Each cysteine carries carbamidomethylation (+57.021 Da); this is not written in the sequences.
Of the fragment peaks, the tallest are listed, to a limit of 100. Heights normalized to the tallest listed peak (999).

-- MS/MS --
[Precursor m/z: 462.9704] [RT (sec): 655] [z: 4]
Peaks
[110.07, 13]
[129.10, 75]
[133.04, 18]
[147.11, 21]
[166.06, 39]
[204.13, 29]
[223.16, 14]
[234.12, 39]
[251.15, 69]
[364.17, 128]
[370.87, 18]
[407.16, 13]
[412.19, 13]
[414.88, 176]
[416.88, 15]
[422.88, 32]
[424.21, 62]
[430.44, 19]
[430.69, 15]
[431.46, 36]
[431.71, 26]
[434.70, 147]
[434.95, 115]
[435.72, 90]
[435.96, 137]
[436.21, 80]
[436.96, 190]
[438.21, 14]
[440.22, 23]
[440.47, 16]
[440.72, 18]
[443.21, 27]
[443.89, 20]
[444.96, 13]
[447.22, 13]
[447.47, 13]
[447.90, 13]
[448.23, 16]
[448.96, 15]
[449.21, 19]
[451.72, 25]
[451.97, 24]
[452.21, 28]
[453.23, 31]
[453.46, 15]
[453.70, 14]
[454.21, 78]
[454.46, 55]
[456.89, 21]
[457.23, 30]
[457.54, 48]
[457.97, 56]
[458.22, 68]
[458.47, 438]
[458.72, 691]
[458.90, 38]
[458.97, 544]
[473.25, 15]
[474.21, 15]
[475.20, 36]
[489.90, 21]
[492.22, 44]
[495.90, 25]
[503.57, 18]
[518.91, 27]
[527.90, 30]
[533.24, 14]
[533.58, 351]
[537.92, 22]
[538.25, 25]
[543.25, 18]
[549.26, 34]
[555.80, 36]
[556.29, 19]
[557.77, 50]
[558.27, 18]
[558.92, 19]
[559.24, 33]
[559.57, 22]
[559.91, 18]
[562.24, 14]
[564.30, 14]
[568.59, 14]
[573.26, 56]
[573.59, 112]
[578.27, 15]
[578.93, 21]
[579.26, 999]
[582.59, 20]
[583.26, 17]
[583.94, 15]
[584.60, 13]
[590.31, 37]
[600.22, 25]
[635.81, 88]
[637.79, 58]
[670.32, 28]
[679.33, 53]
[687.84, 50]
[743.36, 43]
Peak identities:
y5+ 579.26
p-NH3++++ 458.72
p-NH3++++ isotope 458.97
p-H2O++++ 458.47
y13+++ 533.58
y3+ 364.17
b10++ 635.81
y1-H2O+ 129.10
b2+ 251.15
b10+++ 424.21
b11++ 679.33
y4+ 492.22
b12++ 743.36
y4-NH3+ 475.20
b9++ 555.80
b13+++ 549.26
y2+ 204.13
b11-H2O++ 670.32
b12+++ 495.90
y1+ 147.11
b9+++ 370.87
Imm-C(cam) 133.04
y4-H2O+ 474.21
a2+ 223.16
Imm-H 110.07
Peptide: IHTRERPYGCSQCGK
Probability correct: 99%
Modifications: only the fixed ones; Theoretical neutral mass: 1847.8519 Da; Precursor error: +0.3 ppm; Explained intensity: 58%; Precursor neutral mass: 1847.852 Da

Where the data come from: Sample conditions: run type: standard. Fragmented by HCD. Material: synthetic peptides.